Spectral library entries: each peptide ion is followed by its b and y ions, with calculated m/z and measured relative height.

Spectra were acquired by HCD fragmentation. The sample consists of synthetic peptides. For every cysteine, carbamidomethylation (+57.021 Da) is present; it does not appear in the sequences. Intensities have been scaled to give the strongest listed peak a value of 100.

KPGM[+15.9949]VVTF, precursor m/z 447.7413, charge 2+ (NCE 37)
(166.086, 100) y(1);(215.610, 5) b(4)++
(226.155, 9) b(2);(267.134, 48) y(2)
(283.176, 4) b(3);(365.202, 2) b(7)++
(430.212, 19) b(4);(529.280, 43) b(5)
(612.306, 1) y(5);(628.349, 17) b(6)
(729.396, 5) b(7)

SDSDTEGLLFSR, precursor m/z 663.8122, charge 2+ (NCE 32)
(175.119, 21) y(1);(203.066, 53) b(2)
(262.151, 25) y(2);(290.098, 10) b(3)
(405.125, 8) b(4);(409.219, 44) y(3)
(506.173, 7) b(5);(522.303, 55) y(4)
(635.216, 2) b(6);(635.388, 18) y(5)
(692.409, 100) y(6);(805.321, 2) b(8)
(821.452, 55) y(7);(922.499, 47) y(8)
(1037.526, 23) y(9);(1124.558, 33) y(10)
(1239.585, 2) y(11)

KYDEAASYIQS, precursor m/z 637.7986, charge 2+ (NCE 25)
(106.050, 4) y(1);(234.108, 71) y(2)
(292.166, 1) b(2);(347.193, 11) y(3)
(383.174, 2) b(7)++;(407.193, 3) b(3)
(464.706, 10) b(8)++;(510.256, 3) y(4)
(521.248, 21) b(9)++;(536.235, 4) b(4)
(585.277, 7) b(10)++;(597.288, 4) y(5)
(607.272, 8) b(5);(668.325, 2) y(6)
(678.309, 21) b(6);(739.362, 1) y(7)
(765.341, 24) b(7);(928.405, 100) b(8)
(1041.489, 88) b(9);(1169.547, 3) b(10)

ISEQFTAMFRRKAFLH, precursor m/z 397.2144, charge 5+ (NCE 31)
(156.077, 100) y(1);(201.123, 10) b(2)
(269.161, 5) y(2);(330.166, 3) b(3)
(358.882, 1) y(8)+++;(386.235, 1) y(6)++
(402.562, 6) y(9)+++;(416.229, 1) y(3)
(426.241, 43) y(10)+++;(458.225, 6) b(4)
(459.924, 66) y(11)+++;(487.266, 1) y(4)
(508.947, 15) y(12)+++;(537.820, 2) y(8)++
(551.633, 1) y(13)+++;(571.968, 1) b(14)+++
(603.340, 5) y(9)++;(615.361, 3) y(5)
(638.858, 5) y(10)++;(684.348, 1) b(11)++
(689.382, 7) y(11)++;(762.916, 2) y(12)++

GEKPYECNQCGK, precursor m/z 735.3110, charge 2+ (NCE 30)
(147.113, 7) y(1);(204.134, 5) y(2)
(315.166, 8) b(3);(364.165, 10) y(3)
(412.219, 6) b(4);(578.232, 31) y(9)++
(642.279, 28) y(10)++;(766.297, 12) y(6)
(895.340, 10) y(7);(1058.403, 7) y(8)
(1155.456, 100) y(9)